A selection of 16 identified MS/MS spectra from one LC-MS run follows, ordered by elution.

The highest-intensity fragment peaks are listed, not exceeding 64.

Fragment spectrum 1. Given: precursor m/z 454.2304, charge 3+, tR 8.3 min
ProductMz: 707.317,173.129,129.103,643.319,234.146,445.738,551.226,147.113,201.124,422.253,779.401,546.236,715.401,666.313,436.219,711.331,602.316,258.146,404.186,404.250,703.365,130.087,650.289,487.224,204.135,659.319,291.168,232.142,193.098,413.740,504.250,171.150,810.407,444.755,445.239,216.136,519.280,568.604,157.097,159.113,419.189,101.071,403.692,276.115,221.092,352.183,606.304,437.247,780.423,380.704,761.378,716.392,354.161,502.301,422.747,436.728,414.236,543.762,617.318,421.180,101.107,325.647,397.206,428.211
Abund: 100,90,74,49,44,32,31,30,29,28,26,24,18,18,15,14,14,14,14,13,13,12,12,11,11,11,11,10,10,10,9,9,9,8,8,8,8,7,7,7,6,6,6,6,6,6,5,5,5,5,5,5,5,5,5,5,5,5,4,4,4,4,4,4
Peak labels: y1 at 147.113; y2 at 204.135; y3 at 291.168; y4 at 404.250; y7 at 761.378; b4 at 414.236; y1-H2O at 129.103; y1-NH3 at 130.087; b4-NH3 at 397.206; K immonium at 101.107
Match: VNVTGENENISGK, 90%
Probably co-isolated: TVGVM[Oxidation]GDGR [z=2] - b2 at 201.124; y2 at 232.142; b3 at 258.146; b5 at 504.250; y5 at 551.226; y7 at 707.317

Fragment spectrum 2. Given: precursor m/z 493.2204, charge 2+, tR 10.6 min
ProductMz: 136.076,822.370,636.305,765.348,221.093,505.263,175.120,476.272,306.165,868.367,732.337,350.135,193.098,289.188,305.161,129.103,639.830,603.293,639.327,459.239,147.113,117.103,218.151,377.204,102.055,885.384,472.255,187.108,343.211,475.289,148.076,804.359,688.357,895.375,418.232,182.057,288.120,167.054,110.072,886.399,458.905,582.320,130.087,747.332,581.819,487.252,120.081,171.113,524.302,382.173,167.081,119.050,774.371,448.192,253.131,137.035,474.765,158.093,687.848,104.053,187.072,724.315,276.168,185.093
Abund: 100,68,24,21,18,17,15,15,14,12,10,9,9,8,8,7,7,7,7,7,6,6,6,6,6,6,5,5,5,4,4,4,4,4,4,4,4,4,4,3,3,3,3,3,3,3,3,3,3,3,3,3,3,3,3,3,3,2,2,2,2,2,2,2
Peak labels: y1 at 147.113; y2 at 218.151; y3 at 289.188; y4 at 418.232; y5 at 505.263; y6 at 636.305; y7 at 765.348; y8 at 822.370; b2 at 221.093; b3 at 350.135; y1-H2O at 129.103; y1-NH3 at 130.087; y5-H2O at 487.252; y7-H2O at 747.332; y8-H2O at 804.359; a2 at 193.098; GE internal at 187.072; SEA internal at 288.120; E immonium at 102.055; M immonium at 104.053; Y immonium at 136.076
Match: YGEMSEAAK, 99%

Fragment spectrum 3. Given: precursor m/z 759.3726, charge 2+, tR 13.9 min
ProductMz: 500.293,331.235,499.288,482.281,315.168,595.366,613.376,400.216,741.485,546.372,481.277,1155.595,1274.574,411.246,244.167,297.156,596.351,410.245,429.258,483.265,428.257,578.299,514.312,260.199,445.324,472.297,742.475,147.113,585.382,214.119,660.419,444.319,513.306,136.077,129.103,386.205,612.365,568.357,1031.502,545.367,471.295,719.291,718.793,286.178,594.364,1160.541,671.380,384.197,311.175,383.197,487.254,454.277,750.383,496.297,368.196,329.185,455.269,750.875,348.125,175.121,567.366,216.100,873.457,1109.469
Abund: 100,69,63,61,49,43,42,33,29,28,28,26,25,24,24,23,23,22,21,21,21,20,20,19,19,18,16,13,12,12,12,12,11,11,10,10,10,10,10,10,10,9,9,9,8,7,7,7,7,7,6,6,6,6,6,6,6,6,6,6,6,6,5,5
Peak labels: y1 at 147.113; y2 at 244.167; y4 at 487.254; b3 at 348.125; b10 at 1160.541; b11 at 1274.574; y1-H2O at 129.103
Match: SMEVIAREDENPK, 90%

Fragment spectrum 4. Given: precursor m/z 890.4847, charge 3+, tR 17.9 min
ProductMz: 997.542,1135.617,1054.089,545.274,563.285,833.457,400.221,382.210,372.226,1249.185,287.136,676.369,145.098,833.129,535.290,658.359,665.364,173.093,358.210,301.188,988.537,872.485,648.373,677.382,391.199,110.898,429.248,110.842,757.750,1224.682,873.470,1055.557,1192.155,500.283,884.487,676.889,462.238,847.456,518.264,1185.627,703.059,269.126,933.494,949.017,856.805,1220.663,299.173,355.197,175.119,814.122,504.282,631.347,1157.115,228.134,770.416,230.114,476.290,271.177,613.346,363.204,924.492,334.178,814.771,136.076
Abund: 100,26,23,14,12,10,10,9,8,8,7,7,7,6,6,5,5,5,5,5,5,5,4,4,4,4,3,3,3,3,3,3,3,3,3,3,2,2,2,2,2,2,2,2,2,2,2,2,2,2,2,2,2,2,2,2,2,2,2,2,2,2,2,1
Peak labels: y3 at 301.188; y4 at 358.210; y5 at 429.248; y6 at 500.283; y10 at 884.487; y13 at 1224.682; y14^2+ at 676.889; y19^2+ at 949.017; y20^2+ at 997.542; y21^2+ at 1054.089; y22^2+ at 1135.617; y23^2+ at 1192.155; y24^2+ at 1220.663; y25^2+ at 1249.185; y26^3+ at 856.805; b2 at 173.093; b3 at 230.114; b4 at 287.136; b5 at 400.221; b6 at 563.285; b7 at 676.369; y20-H2O^2+ at 988.537; b4-H2O at 269.126; b5-H2O at 382.210; b6-H2O at 545.274; b7-H2O at 658.359; a2 at 145.098; a5 at 372.226; a6 at 535.290; a7 at 648.373; GGL internal at 228.134; AGGL internal at 299.173; GLY internal at 334.178; EKP internal at 355.197; GGLY internal at 391.199; Y immonium at 136.076
Match: TAGGLYIPDTAKEKPSRGEVVAAGPGK, 99%

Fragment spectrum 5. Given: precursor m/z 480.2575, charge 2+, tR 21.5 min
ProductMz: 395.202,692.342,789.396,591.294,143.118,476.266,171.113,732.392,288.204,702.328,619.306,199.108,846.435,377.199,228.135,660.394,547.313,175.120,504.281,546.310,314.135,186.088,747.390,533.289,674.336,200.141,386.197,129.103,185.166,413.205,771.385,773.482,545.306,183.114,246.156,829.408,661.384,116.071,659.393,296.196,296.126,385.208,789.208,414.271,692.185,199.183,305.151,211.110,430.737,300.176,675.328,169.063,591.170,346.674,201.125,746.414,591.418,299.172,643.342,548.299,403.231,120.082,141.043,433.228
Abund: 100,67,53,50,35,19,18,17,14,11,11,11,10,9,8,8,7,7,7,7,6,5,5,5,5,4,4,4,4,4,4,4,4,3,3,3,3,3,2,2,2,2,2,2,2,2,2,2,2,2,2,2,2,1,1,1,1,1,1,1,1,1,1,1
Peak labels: y1 at 175.120; y2 at 246.156; y3 at 377.199; y4 at 476.266; y5 at 591.294; y6 at 692.342; y6^2+ at 346.674; y7 at 789.396; y7^2+ at 395.202; b2 at 171.113; y6-H2O at 674.336; y7-H2O at 771.385; y7-H2O^2+ at 386.197; a2 at 143.118; PT internal at 199.108; PTD-H2O internal at 296.126; PTD internal at 314.135; PTDV internal at 413.205
Match: GLPTDVMAR, 99%
Probably co-isolated: INIDTDIR [z=2] - b2 at 228.135; y2 at 288.204; y3 at 403.231; y4 at 504.281; y5 at 619.306; y6 at 732.392; y7 at 846.435

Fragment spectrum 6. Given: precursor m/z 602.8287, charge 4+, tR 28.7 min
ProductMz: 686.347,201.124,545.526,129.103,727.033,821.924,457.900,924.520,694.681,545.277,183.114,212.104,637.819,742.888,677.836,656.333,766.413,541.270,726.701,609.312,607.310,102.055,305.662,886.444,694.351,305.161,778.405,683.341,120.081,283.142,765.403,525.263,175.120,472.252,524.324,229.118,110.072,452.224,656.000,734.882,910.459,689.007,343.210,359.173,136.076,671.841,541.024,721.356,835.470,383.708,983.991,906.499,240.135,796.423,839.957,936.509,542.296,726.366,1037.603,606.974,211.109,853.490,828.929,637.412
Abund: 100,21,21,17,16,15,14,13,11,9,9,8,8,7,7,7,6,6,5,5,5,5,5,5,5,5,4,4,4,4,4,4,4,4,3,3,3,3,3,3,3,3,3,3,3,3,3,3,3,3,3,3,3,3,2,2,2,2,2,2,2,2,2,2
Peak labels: y1 at 175.120; y10^2+ at 609.312; y11^2+ at 637.819; y12^2+ at 686.347; y12^3+ at 457.900; y13^2+ at 742.888; y14^2+ at 778.405; y15^2+ at 821.924; y16^2+ at 886.444; b5 at 524.324; b6 at 637.412; b8 at 853.490; b9 at 924.520; b10 at 1037.603; y12-NH3^2+ at 677.836; b8-H2O at 835.470; PGQ internal at 283.142; E immonium at 102.055
Match: KLPGQLESALPGMRDEAQQLAR, 90%

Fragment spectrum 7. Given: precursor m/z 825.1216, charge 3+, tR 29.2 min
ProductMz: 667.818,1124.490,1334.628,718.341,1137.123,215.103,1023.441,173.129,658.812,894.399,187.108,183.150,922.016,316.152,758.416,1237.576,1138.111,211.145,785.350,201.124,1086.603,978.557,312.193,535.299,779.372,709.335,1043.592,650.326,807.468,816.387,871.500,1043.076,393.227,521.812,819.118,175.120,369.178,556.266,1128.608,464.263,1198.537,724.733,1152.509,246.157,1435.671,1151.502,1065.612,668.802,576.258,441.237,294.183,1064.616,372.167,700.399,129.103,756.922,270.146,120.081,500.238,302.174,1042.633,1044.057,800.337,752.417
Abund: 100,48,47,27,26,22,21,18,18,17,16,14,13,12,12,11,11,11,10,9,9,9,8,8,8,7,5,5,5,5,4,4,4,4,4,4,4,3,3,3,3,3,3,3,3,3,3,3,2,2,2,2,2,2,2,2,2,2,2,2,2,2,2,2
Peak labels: y1 at 175.120; y9 at 1042.633; y9^2+ at 521.812; y12^2+ at 700.399; y14^2+ at 807.468; y15^2+ at 871.500; y16^2+ at 922.016; y17^2+ at 978.557; y18^2+ at 1043.076; y19^2+ at 1086.603; y19^3+ at 724.733; y20^2+ at 1137.123; y20^3+ at 758.416; b2 at 201.124; b3 at 302.174; y20-NH3^2+ at 1128.608; b5-H2O at 500.238; a2 at 173.129; precursor-H2O^3+ at 819.118
Match: TVTSELTQTLKNDGQLQLATRR, 99%
Probably co-isolated: DVTPLTEDEDAAFAR [z=2] - b2 at 215.103; y2 at 246.157; b3 at 316.152; y3 at 393.227; y4 at 464.263; y5 at 535.299; y6 at 650.326; y7 at 779.372; y8 at 894.399; y9 at 1023.441; y10 at 1124.490; y11 at 1237.576; y12 at 1334.628; y13 at 1435.671

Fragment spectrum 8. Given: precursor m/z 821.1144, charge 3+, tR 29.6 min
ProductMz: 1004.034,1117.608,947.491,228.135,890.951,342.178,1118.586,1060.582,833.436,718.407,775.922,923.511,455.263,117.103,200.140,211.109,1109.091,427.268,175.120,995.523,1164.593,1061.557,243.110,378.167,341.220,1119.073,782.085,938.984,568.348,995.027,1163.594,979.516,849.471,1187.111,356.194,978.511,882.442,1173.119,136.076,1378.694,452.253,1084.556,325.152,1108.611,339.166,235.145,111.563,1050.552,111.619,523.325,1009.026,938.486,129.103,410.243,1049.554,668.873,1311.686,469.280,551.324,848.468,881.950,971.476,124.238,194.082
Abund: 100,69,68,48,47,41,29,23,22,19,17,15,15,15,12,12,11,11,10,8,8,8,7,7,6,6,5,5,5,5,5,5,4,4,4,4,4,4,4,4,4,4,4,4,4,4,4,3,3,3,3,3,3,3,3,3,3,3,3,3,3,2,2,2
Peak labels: y1 at 175.120; y8 at 923.511; y12^2+ at 668.873; y13^2+ at 718.407; y14^2+ at 775.922; y15^2+ at 833.436; y16^2+ at 890.951; y17^2+ at 947.491; y18^2+ at 1004.034; y19^2+ at 1060.582; y20^2+ at 1117.608; b2 at 228.135; b3 at 342.178; b4 at 455.263; b5 at 568.348; y16-H2O^2+ at 881.950; y16-NH3^2+ at 882.442; y17-H2O^2+ at 938.486; y17-NH3^2+ at 938.984; y18-H2O^2+ at 995.027; y18-NH3^2+ at 995.523; y20-NH3^2+ at 1109.091; y21-NH3^2+ at 1173.119; b2-NH3 at 211.109; b3-NH3 at 325.152; b5-NH3 at 551.324; a2 at 200.140; a4 at 427.268; QN internal at 243.110; NIL internal at 341.220; QNI internal at 356.194; QNIL internal at 469.280; Y immonium at 136.076
Match: VQNILIDDDVAVKDSLYTAGRR, 99%

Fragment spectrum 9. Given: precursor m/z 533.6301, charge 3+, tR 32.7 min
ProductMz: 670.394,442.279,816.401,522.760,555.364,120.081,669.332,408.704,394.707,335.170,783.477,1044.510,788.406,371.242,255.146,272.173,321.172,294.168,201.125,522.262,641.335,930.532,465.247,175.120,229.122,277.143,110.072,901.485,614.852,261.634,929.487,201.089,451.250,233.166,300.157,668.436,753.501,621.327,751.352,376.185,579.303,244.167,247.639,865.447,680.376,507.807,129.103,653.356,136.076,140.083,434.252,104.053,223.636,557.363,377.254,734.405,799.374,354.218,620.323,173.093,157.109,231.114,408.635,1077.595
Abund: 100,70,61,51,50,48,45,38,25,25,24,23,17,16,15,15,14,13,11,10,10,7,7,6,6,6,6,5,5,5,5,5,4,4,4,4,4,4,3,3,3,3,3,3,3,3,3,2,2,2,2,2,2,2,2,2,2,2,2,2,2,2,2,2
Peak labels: y1 at 175.120; y2 at 272.173; y3 at 371.242; y4 at 442.279; y5 at 555.364; y6 at 670.394; y7 at 783.477; y11^2+ at 653.356; b2 at 294.168; b4 at 522.262; b4^2+ at 261.634; b5 at 669.332; b5^2+ at 335.170; b6 at 816.401; b6^2+ at 408.704; b7 at 929.487; b7^2+ at 465.247; b8 at 1044.510; b8^2+ at 522.760; b9^2+ at 579.303; y1-H2O at 157.109; y2-NH3 at 255.146; y3-NH3 at 354.218; b2-NH3 at 277.143; b6-NH3 at 799.374; a5 at 641.335; a6 at 788.406; a7 at 901.485; DIA internal at 300.157; PMFFID internal at 751.352; M immonium at 104.053; H immonium at 110.072; F immonium at 120.081
Match: HRPMFFIDIAVPR, 99%

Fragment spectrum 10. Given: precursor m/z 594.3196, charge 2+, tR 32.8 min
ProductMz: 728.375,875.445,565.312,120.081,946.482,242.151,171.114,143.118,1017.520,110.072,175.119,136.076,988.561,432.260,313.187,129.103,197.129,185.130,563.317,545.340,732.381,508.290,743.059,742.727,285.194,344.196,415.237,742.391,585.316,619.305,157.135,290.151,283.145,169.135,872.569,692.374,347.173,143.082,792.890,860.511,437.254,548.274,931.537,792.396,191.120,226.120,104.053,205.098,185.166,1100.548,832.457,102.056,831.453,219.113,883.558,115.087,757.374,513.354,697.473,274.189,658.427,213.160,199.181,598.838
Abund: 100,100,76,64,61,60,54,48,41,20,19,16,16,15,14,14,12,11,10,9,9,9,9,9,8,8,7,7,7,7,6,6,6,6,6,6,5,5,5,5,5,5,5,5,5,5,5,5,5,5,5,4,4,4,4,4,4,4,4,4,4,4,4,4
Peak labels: y1 at 175.119; y2 at 274.189; y3 at 437.254; y4 at 508.290; y5 at 565.312; y6 at 728.375; y7 at 875.445; y8 at 946.482; y9 at 1017.520; b2 at 171.114; b3 at 242.151; b4 at 313.187; a2 at 143.118; a4 at 285.194; precursor-H2O^2+ at 585.316; AA-CO internal at 115.087; AA internal at 143.082; LA-CO internal at 157.135; LA internal at 185.130; AF-CO internal at 191.120; AF internal at 219.113; AAF internal at 290.151; F immonium at 120.081; Y immonium at 136.076
Match: GLAAFYGAYVR, 99%
Probably co-isolated: FGEMERDVLVAHGAAMLLKER [z=4] - b2 at 205.098; y3 at 432.260; y4 at 545.340; y5 at 658.427; y7 at 860.511; y8 at 931.537; y9 at 988.561

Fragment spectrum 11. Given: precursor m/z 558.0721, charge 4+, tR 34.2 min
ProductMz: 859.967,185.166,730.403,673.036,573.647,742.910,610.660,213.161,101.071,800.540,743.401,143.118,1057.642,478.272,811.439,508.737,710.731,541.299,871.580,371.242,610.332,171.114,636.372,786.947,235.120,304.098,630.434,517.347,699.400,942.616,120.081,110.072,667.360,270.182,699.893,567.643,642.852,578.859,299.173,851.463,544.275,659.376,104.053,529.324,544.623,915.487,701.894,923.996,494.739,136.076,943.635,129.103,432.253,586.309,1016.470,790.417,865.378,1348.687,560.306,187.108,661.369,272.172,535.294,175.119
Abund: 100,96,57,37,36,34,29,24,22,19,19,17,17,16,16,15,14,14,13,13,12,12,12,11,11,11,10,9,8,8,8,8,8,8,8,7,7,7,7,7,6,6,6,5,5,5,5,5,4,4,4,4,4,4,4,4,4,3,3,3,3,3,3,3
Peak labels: y1 at 175.119; y2 at 272.172; y3 at 371.242; y8^2+ at 478.272; y10^2+ at 586.309; y11^2+ at 642.852; y12^2+ at 699.400; y13^2+ at 742.910; y14^2+ at 811.439; y14^3+ at 541.299; y15^2+ at 859.967; y15^3+ at 573.647; y16^2+ at 923.996; y18^3+ at 673.036; y19^3+ at 710.731; b2 at 213.161; b3 at 270.182; y16-NH3^2+ at 915.487; a2 at 185.166; IG-CO internal at 143.118; IG internal at 171.114; PH internal at 235.120; GLQ internal at 299.173; Q immonium at 101.071; H immonium at 110.072
Match: VIGLQPHSLLTDALERDVPR, 90%
Probably co-isolated: VLGMDVDAAGLITLRK [z=3] - y4 at 517.347; y5 at 630.434; y7 at 800.540; y8 at 871.580; y9 at 942.616; y10 at 1057.642

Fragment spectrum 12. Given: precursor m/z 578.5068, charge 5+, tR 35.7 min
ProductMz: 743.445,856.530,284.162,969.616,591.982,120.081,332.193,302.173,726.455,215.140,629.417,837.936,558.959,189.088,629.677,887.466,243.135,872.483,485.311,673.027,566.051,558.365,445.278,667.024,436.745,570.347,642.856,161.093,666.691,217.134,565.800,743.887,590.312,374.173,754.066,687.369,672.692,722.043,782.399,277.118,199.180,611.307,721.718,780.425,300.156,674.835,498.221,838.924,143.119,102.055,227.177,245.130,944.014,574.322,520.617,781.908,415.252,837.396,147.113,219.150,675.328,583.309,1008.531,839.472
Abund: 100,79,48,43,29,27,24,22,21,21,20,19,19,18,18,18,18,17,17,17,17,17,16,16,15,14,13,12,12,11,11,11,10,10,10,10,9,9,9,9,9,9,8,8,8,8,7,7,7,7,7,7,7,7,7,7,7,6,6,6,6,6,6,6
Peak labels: y6 at 590.312; y9 at 872.483; y9^2+ at 436.745; y11^2+ at 574.322; y12^2+ at 642.856; y14^2+ at 780.425; y14^3+ at 520.617; y15^2+ at 837.936; y15^3+ at 558.959; y16^2+ at 887.466; y16^3+ at 591.982; y17^2+ at 944.014; y17^3+ at 629.677; y18^2+ at 1008.531; y18^3+ at 672.692; y19^3+ at 721.718; y20^3+ at 754.066; b2 at 243.135; b6-H2O at 611.307; a2 at 215.140; PFE internal at 374.173; E immonium at 102.055; F immonium at 120.081; y18^3+ iso1 at 673.027
Match: IELDGTPFEIVDFQHFKPGKGGAMVR, 90%
Probably co-isolated: STLLNALIGQK [z=2] - y1 at 147.113; b2 at 189.088; b3 at 302.173; y3 at 332.193; y4 at 445.278; y5 at 558.365; y7 at 743.445; y8 at 856.530; y9 at 969.616

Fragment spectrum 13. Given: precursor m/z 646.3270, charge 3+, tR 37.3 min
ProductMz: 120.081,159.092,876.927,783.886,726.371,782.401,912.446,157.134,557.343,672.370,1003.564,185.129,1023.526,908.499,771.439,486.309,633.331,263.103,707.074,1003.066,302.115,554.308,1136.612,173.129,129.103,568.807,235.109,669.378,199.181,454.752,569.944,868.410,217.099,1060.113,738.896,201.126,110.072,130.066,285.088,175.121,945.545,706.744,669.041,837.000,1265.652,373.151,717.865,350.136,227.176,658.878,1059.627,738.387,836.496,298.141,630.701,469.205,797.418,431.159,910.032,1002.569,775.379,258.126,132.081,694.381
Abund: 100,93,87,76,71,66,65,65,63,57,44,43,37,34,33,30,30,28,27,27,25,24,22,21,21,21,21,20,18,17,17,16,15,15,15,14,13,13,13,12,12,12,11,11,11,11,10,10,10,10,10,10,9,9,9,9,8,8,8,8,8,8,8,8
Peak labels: y1 at 175.121; y4 at 486.309; y5 at 557.343; y6 at 672.370; y7 at 771.439; y8 at 908.499; y8^2+ at 454.752; y9 at 1023.526; y10 at 1136.612; y10^2+ at 568.807; y11 at 1265.652; y11^2+ at 633.331; y12^2+ at 726.371; y13^2+ at 783.886; y14^2+ at 876.927; y15^2+ at 912.446; b2 at 185.129; y14-NH3^2+ at 868.410; a2 at 157.134; AW internal at 258.126; WD internal at 302.115; AWD internal at 373.151; DWE internal at 431.159; H immonium at 110.072; W immonium at 159.092
Match: IAWDWELDHVDAPLTR, 99%

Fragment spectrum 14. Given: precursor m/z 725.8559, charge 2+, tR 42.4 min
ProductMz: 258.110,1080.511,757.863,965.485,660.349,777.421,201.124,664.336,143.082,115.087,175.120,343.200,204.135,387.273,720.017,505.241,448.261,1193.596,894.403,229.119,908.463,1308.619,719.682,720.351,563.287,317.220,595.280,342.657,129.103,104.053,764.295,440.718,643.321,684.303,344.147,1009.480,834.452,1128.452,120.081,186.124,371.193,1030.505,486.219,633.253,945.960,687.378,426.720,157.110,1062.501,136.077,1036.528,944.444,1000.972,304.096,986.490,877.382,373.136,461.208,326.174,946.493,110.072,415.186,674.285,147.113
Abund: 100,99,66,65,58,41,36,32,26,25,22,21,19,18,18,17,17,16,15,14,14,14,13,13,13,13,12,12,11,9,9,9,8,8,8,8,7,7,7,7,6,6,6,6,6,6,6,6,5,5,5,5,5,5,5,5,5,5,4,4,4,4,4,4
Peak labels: y1 at 147.113; y2 at 204.135; y3 at 317.220; y4 at 448.261; y5 at 563.287; y6 at 664.336; y7 at 777.421; y8 at 908.463; y9 at 965.485; y10 at 1080.511; y11 at 1193.596; y12 at 1308.619; b2 at 143.082; b3 at 258.110; b4 at 371.193; b5 at 486.219; b7 at 674.285; y1-H2O at 129.103; y2-H2O at 186.124; y10-H2O at 1062.501; a2 at 115.087; a4 at 343.200; DI-CO internal at 201.124; DI internal at 229.119; DGM internal at 304.096; DID internal at 344.147; ADID internal at 415.186; MLTD internal at 461.208; M immonium at 104.053
Match: AADIDGMLTDMLGK, 99%

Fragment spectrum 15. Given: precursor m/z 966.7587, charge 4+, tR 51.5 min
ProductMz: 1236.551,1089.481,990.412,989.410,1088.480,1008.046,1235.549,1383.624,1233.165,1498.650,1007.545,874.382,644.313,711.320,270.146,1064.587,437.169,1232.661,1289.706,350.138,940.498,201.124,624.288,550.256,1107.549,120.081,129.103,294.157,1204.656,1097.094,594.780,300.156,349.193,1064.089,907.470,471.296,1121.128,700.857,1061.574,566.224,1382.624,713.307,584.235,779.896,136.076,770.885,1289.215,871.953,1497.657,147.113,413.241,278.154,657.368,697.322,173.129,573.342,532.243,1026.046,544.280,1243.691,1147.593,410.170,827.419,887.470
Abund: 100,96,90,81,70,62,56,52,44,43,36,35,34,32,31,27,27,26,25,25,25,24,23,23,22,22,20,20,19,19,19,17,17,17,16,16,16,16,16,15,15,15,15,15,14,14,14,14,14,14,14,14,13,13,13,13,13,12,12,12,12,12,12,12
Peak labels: y1 at 147.113; y7 at 573.342; y10 at 887.470; y12 at 1107.549; y20^2+ at 1026.046; y21^2+ at 1061.574; y22^2+ at 1097.094; y25^2+ at 1232.661; y26^2+ at 1289.215; b3 at 294.157; b11^2+ at 594.780; b12^2+ at 644.313; b13^2+ at 700.857; b15^2+ at 779.896; b17^2+ at 871.953; b18^2+ at 907.470; y2-NH3 at 201.124; b15-H2O^2+ at 770.885; b16-H2O^2+ at 827.419; a2 at 129.103; ELG internal at 300.156; F immonium at 120.081; Y immonium at 136.076; y25^2+ iso1 at 1233.165; y26^2+ iso1 at 1289.706
Match: VGHMGSAKEYQVLGTLAAIELAFKELGYNAEGGVAAAK, 90%
Probably co-isolated: ISSFDFFVDYSGSMAMK [z=2] - y2 at 278.154; y3 at 349.193; b5 at 550.256; y6 at 624.288; b6 at 697.322; y7 at 711.320; y8 at 874.382; y9 at 989.410; y10 at 1088.480; y11 at 1235.549; y12 at 1382.624; y13 at 1497.657

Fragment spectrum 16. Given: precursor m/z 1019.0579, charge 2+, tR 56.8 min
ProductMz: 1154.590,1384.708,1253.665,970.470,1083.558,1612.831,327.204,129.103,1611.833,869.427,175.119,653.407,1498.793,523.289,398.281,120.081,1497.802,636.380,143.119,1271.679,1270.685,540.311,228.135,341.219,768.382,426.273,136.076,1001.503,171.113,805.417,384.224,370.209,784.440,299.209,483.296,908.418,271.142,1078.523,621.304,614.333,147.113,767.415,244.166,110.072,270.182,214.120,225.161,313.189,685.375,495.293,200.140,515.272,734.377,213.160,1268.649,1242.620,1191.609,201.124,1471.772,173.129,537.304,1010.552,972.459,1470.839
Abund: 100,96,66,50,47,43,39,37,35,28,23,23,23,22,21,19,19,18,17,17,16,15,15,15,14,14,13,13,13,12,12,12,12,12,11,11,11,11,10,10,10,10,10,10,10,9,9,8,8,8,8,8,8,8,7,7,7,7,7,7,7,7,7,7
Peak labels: y1 at 175.119; y5 at 621.304; y6 at 768.382; y7 at 869.427; y8 at 970.470; y9 at 1083.558; y10 at 1154.590; y11 at 1253.665; y12 at 1384.708; y13 at 1497.802; y14 at 1611.833; b2 at 171.113; b3 at 270.182; b4 at 327.204; b5 at 426.273; b6 at 540.311; b7 at 653.407; b8 at 784.440; b6-NH3 at 523.289; b7-NH3 at 636.380; b8-NH3 at 767.415; a2 at 143.119; a4 at 299.209; a5 at 398.281; precursor-NH3^2+ at 1010.552; NI-CO internal at 200.140; IV internal at 213.160; VN internal at 214.120; NI internal at 228.135; GVN internal at 271.142; VGVN internal at 370.209; GVNI internal at 384.224; F immonium at 120.081; y13 iso1 at 1498.793; y14 iso1 at 1612.831
Match: GIVGVNIMVALTTFSEMVR, 99%

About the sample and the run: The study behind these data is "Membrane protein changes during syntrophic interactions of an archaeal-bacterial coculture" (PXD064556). Organisms in this study: Nitratidesulfovibrio vulgaris str. Hildenborough and Methanococcus maripaludis S2. The sample: material: whole cells; medium: CCMA medium, anaerobic, 37 °C; time: stationary phase. The protease used was trypsin. Measured on Orbitrap Exploris 480 (HCD).